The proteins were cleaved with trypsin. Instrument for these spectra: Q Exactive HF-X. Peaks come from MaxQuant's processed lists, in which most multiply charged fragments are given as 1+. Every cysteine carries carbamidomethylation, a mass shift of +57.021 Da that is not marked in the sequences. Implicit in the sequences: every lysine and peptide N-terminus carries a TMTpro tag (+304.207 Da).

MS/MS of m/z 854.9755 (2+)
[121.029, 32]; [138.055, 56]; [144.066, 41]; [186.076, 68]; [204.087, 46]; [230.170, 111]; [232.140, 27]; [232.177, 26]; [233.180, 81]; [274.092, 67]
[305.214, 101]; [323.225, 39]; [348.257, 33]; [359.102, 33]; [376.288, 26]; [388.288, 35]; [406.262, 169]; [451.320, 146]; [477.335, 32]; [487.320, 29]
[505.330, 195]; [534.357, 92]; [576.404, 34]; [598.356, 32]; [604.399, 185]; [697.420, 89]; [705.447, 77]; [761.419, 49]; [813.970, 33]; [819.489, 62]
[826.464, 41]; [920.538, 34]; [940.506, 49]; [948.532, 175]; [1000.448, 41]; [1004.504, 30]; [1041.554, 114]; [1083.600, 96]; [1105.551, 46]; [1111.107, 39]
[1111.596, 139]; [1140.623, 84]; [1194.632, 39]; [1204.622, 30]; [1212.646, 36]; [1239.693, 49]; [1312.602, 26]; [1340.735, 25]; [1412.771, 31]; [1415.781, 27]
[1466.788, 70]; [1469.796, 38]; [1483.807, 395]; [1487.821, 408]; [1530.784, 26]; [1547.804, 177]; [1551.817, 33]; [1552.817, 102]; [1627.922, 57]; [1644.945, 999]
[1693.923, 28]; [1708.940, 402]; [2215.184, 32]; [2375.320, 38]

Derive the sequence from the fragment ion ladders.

The precursor ion (m/z 854.9755, charge 2+) has a neutral mass of 1707.936 Da.

y series read C-terminus first; origin at water plus a proton (19.018):
y1 451.320: +432.302 = K(+304.21)
y2 598.356: +147.036 = M(+15.99)
y3 761.419: +163.063 = Y
y5 1004.504: +243.085 = a gap that may be D + Q, or E + N, or G + W (this step gives no order)
y6 1105.551: +101.047 = T
y7 1204.622: +99.071 = V
Spacing between the final y ion and MH+: 504.32 = a gap that may be L/I + S, or T + V, after taking off the terminal +304.21 (this step gives no order)

Stepping through the b ions from the N-terminus, beginning from a proton (1.007):
b1 406.262: +405.255 = T with the terminal +304.21
b2 505.330: +99.068 = V
b3 604.399: +99.069 = V
b4 705.447: +101.048 = T
b5 819.489: +114.042 = N
b6 948.532: +129.043 = E
b7 1111.596: +163.064 = Y
Last b ion to whole peptide (MH+, less water): 579.34 = a gap that may be K(+304.21) + M(+15.99) (this step gives no order)

Assigned peptide TVVTNEYM(ox)K, theoretical mass 1707.936 Da.

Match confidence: 99%
Matched peaks: y1 (451.320), y2 (598.356), y3 (761.419), y5 (1004.504), y6 (1105.551), y7 (1204.622), b1 (406.262), b2 (505.330), b3 (604.399), b4 (705.447), b5 (819.489), b6 (948.532), b7 (1111.596), y2-64 (534.357), y3-64 (697.420), y4-64 (826.464), y5-64 (940.506), y6-64 (1041.554), y7-64 (1140.623), y8-64 (1239.693), b2-18 (487.320), b8-64 (1194.632), a2 (477.335), a3 (576.404), a6 (920.538), a7 (1083.600), precursor (1708.940), whole tag (305.214)